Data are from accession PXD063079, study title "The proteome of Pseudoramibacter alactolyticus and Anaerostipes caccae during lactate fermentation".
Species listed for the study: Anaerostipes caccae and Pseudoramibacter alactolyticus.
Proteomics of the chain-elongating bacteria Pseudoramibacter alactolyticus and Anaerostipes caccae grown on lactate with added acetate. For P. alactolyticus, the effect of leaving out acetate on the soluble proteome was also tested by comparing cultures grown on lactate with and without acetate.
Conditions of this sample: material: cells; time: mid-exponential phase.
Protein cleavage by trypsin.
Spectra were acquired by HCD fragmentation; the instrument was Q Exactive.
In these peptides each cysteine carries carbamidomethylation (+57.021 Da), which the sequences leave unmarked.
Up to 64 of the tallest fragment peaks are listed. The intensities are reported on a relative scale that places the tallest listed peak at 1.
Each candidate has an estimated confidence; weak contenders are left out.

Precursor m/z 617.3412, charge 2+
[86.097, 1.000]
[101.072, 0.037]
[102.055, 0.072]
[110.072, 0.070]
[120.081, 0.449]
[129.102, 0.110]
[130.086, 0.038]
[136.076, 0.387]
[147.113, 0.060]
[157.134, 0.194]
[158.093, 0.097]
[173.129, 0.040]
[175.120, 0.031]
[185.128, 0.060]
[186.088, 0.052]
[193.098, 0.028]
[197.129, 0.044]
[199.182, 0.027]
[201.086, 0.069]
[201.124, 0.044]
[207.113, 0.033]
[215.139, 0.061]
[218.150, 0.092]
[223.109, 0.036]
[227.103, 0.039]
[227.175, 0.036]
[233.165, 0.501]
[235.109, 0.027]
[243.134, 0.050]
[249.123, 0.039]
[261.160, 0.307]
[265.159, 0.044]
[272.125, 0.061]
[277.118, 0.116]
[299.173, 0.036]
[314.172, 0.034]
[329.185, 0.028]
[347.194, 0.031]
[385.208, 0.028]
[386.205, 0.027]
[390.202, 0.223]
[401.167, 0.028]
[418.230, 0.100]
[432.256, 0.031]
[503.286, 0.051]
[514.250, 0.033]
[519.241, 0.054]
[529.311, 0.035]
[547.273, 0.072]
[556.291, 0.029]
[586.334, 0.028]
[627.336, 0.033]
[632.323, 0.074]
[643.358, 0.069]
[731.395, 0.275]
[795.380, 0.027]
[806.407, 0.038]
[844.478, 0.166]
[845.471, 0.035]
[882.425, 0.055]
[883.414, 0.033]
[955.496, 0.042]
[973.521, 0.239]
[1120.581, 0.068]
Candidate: IFEILAEAEAK - very strong, 99%
PTMs: none
Monoisotopic mass: 1232.6653 Da
Precursor error: +2.1 ppm
Explained intensity: 74%
Bonds covered: 9 of 10
From protein: Pyridinium-3,5-bisthiocarboxylic acid mononucleotide nickel insertion protein (larC, B0MEE6)
Position in protein: 126-136
Precursor neutral mass: 1232.668 Da
Fragment matches: 86.097 (imm(L/I)); 233.165 (a2); 120.081 (imm(F)); 261.160 (b2); 731.395 (y7); 973.521 (y9); 390.202 (b3); 157.134 (int. LA-CO); 844.478 (y8); 277.118 (int. FE); 129.102 (y1-H2O); 418.230 (y4); 218.150 (y2); 547.273 (y5); 102.055 (imm(E)); 201.086 (int. AE); 1120.581 (y10); 215.139 (int. EI-CO); 272.125 (int. AEA); 185.128 (int. LA); 147.113 (y1); 503.286 (b4); 243.134 (int. EI); 201.124 (y2-NH3); 249.123 (int. FE-CO); 130.086 (y1-NH3); 227.175 (int. IL); 314.172 (int. LAE); 347.194 (y3); 385.208 (int. LAEA); 401.167 (int. AEAE); 329.185 (y3-H2O); 199.182 (int. IL-CO)